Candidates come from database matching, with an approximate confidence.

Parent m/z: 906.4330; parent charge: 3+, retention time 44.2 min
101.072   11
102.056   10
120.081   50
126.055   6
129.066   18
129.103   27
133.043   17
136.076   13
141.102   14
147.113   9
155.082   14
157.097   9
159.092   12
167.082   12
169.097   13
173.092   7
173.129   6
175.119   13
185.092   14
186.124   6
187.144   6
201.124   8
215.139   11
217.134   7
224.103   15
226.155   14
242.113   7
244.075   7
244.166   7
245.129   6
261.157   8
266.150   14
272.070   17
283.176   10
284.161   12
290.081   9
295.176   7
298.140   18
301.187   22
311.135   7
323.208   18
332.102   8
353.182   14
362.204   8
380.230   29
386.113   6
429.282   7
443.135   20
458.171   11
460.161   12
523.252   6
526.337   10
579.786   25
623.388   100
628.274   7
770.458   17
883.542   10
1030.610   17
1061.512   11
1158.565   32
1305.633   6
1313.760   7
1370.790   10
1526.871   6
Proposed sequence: EC(+57.02)NGC(+57.02)PAEC(+57.02)LGVGPSVFIFPPK(+57.02)PK (confidence 0.50) / EC(+57.02)NGC(+57.02)PAEC(+57.02)LGVGPSVFIFPPKPK(+57.02) (confidence 0.05)
Labelled peaks for the leading candidate:
623.39  y5
120.08  immonium F
380.23  PPK(+57.02) internal
129.10  y1-18
443.14  b4-18
298.14  PAE internal
133.04  immonium C(cam)
1030.61  y8
272.07  b2-18
770.46  y6
224.10  GPS-18 internal
266.15  PSV-18 internal
226.16  y2-18
284.16  PSV internal
458.17  C(+57.02)PAE internal
526.34  y4
1370.79  y12
102.06  a1
883.54  y7
147.11  y1
290.08  b2
332.10  C(+57.02)NG internal
242.11  GPS internal
244.17  y2
628.27  PAEC(+57.02)LG internal
1313.76  y11
429.28  y3
386.11  b3-18
1526.87  y14

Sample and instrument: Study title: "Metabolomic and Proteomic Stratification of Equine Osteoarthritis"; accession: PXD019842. The sample was obtained from Equus caballus. Sample details: material: synovial fluid; extract: native (no depletion). Proteolytic enzyme: trypsin. The mass spectrometer was Q Exactive.